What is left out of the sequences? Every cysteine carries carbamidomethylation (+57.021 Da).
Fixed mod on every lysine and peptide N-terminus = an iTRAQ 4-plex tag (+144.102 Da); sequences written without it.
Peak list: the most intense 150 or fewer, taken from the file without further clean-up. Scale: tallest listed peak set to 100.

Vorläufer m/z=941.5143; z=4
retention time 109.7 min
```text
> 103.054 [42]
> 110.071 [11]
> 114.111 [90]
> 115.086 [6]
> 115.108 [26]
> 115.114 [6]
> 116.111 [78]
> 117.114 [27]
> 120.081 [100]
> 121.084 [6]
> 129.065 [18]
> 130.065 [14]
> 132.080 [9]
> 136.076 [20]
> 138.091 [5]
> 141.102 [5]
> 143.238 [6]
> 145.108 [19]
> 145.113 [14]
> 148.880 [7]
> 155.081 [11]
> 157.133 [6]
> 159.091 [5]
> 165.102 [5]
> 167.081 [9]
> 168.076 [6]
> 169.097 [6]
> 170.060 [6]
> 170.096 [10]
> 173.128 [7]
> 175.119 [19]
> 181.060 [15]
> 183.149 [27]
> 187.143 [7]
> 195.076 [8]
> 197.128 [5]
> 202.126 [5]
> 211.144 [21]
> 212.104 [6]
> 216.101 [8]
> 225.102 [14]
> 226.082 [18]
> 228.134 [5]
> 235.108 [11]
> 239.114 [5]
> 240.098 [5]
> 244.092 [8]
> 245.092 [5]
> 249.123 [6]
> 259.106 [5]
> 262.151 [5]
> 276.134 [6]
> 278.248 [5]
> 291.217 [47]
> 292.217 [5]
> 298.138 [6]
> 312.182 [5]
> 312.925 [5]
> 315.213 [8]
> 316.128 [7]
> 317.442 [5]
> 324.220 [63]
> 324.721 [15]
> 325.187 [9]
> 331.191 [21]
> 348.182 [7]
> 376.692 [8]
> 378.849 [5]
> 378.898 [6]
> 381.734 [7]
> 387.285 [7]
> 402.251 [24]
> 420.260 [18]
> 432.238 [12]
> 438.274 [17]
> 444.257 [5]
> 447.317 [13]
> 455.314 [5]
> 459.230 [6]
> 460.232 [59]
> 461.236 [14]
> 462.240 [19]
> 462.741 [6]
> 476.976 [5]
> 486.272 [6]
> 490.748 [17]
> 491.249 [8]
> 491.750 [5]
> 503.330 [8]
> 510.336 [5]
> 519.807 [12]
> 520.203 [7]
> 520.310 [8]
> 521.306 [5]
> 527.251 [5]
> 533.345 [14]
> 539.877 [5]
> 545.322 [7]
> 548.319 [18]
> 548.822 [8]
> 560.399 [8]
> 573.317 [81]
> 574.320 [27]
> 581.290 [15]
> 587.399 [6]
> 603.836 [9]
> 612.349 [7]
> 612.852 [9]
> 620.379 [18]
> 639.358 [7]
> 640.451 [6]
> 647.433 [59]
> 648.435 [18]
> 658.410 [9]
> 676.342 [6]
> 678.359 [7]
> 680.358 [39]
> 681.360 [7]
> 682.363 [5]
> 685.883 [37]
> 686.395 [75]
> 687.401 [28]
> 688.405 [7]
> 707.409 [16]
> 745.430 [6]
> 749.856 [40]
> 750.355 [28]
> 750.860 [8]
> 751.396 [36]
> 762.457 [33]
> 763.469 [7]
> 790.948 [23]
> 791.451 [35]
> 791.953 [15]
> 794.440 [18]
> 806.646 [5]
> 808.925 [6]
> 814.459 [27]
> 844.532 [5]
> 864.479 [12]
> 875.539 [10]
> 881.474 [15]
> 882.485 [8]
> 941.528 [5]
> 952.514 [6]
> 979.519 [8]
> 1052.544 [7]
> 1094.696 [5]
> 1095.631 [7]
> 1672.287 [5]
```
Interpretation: WELLQQM[Oxidation]NVGTRPINLEPIFQGYIDSLKR (confidence 0.99)
Modified residues: oxidation on M7
Monoisotopic mass: 3762.0171 Da
Share of listed intensity explained: 57%
Backbone bonds with an ion: 17 of 28
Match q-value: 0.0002
From protein: Keratin, type II cytoskeletal 2 epidermal (KRT2, P35908)
Position in protein: 210-238
Organism: Homo sapiens
Measured neutral mass: 3762.028 Da
Interpreted peaks: 120.081 [immonium F] | 114.111 [tag reporter] | 573.317 [b3+] | 116.111 [tag reporter] | 686.395 [b4+] | 324.220 [y4++] | 647.433 [y4+] | 460.232 [b2+] | 685.883 [y10++] | 791.451 [y12++ isotope] | 762.457 [y5+] | 687.401 [b4+ isotope] | 183.149 [internal-PI-CO] | 117.114 [tag reporter] | 814.459 [b5+] | 574.320 [b3+ isotope] | 115.108 [tag reporter] | 790.948 [y12++] | 331.191 [b1+] | 211.144 [internal-PI] | 136.076 [immonium Y] | 175.119 [y1+] | 145.108 [cleaved tag] | 648.435 [y4+ isotope] | 548.319 [y8++] | 438.274 [y6++] | 324.721 [y4++ isotope] | 791.953 [y12++ 2nd isotope] | 461.236 [b2+ isotope] | 447.317 [y2+] | 432.238 [a2+] | 519.807 [y7++] | 875.539 [y6+] | 603.836 [y9-NH3++] | 658.410 [a4+] | 612.852 [y9++ isotope] | 325.187 [internal-PIN] | 548.822 [y8++ isotope] | 520.310 [y7++ isotope] | 560.399 [y3+] | 315.213 [y4-H2O++] | 612.349 [y9++] | 1095.631 [y8+] | 381.734 [y5++] | 545.322 [a3+] | 688.405 [b4+ 2nd isotope] | 121.084 [immonium F isotope] | 115.114 [tag reporter] | 486.272 [internal-PIFQ] | 808.925 [b12++] | 745.430 [y5-NH3+] | 276.134 [internal-FQ] | 159.091 [immonium W] | 228.134 [internal-IN]

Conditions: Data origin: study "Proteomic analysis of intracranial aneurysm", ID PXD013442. Source organism: Homo sapiens. Sample conditions: material: brain vessel tissue; groups in itraq mix: control and three intracranial aneurysm subgroups (pooled). Protease: trypsin. MS/MS on LTQ Orbitrap, fragmentation by HCD.